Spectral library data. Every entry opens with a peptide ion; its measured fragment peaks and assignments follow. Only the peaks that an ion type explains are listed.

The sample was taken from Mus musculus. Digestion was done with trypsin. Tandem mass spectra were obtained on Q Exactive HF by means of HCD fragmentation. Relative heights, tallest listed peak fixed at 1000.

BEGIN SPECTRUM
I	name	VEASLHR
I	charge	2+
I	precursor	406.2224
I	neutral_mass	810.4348
M/Z  Int.  Annotation
158.092  189  y1-NH3
175.118  845  y1
201.123  748  a2
229.117  377  b2
295.150  92  y2-NH3
312.177  157  y2
347.684  76  y6-H2O^2
425.259  97  y3
512.291  314  y4
583.328  1000  y5
694.358  92  y6-H2O
695.350  71  y6-NH3
712.369  487  y6
END SPECTRUM
Conf.: confident, 99%

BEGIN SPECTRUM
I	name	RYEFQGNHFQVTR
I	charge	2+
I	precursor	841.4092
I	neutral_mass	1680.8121
M/Z  Int.  Annotation
120.080  45  Imm-F
157.108  163  y1-H2O
158.092  74  y1-NH3
175.118  487  y1
259.138  49  y2-NH3
276.134  37  int. FQ
276.166  81  y2
303.142  44  b2-NH3
320.170  35  b2
432.186  48  b3-NH3
449.213  155  b3
486.270  37  y4-NH3
503.296  42  y4
516.733  169  b8^2
590.265  131  b9^2
654.297  337  b10^2
703.834  50  b11^2
724.339  33  b5
763.361  36  y12^2
787.413  42  y6
832.402  122  prec-H2O^2
832.897  1000  prec-NH3^2
895.399  90  b7
958.470  109  y8
1004.471  32  a8
1015.433  35  b8-NH3
1032.457  84  b8
1086.526  82  y9
1151.537  33  a9
1179.519  41  b9
1233.607  166  y10
1362.641  39  y11
1507.714  71  b12
1525.717  150  y12
END SPECTRUM
Conf.: confident, 99%

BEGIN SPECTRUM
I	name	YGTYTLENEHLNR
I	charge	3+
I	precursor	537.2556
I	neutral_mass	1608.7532
M/Z  Int.  Annotation
136.075  1000  Imm-Y
159.076  31  int. GT
175.118  90  y1
187.143  148  int. TL-CO
193.096  88  a2
197.128  23  int. TL-H2O
215.138  75  int. TL
221.091  139  b2
237.123  175  int. TY-CO
243.132  25  int. LE
247.105  55  int. TY-H2O
265.117  55  int. TY
270.154  12  y4^2
272.133  11  y2-NH3
289.160  85  y2
304.128  68  b3-H2O
322.138  39  b3
391.699  21  y6^2
402.244  107  y3
447.213  19  y7-H2O^2
456.218  26  y7^2
504.242  40  y8-NH3^2
512.762  44  y8^2
539.304  115  y4
554.776  20  y9-NH3^2
563.286  46  y9^2
644.815  11  y10^2
668.345  59  y5
782.387  136  y6
893.425  10  y7-H2O
911.430  194  y7
1024.510  91  y8
1125.558  91  y9
END SPECTRUM
Conf.: confident, 99%